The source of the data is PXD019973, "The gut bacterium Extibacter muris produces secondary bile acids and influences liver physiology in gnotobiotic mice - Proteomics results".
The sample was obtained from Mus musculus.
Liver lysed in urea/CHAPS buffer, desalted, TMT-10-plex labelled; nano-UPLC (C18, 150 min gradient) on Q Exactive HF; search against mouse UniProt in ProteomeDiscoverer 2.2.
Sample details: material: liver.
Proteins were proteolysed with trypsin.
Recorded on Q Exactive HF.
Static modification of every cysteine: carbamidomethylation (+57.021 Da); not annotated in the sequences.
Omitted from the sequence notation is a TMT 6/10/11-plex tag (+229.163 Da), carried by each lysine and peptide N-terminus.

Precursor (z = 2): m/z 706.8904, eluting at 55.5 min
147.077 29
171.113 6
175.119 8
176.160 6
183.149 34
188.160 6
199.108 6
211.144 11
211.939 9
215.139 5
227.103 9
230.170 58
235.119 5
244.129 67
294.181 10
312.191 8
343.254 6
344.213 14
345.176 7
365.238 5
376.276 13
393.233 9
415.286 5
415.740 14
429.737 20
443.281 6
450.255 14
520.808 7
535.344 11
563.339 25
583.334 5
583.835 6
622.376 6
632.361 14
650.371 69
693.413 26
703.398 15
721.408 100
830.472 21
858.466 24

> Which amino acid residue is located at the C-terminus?
That is glutamine (Q).

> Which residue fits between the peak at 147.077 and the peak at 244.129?
Between the peaks lies a gap of 97.052, matching proline (P), for which the residue mass is 97.053.

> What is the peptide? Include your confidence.
YGLSAHPITPQ
Match probability: 99%
Runners-up: nothing close

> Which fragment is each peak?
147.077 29 y1
171.113 6 GL internal
175.119 8 ?
176.160 6 ?
183.149 34 PI-CO internal
188.160 6 ?
199.108 6 TP internal
211.144 11 PI internal
211.939 9 ?
215.139 5 IT internal
227.103 9 y2-NH3
230.170 58 tag ion
235.119 5 HP internal
244.129 67 y2
294.181 10 PIT-H2O internal
312.191 8 PIT internal
343.254 6 ?
344.213 14 ?
345.176 7 y3
365.238 5 a1
376.276 13 ?
393.233 9 b1
415.286 5 ?
415.740 14 ?
429.737 20 b6²⁺
443.281 6 ?
450.255 14 b2
520.808 7 ?
535.344 11 a3
563.339 25 b3
583.334 5 ?
583.835 6 ?
622.376 6 a4
632.361 14 b4-H2O
650.371 69 b4
693.413 26 a5
703.398 15 b5-H2O
721.408 100 b5
830.472 21 a6
858.466 24 b6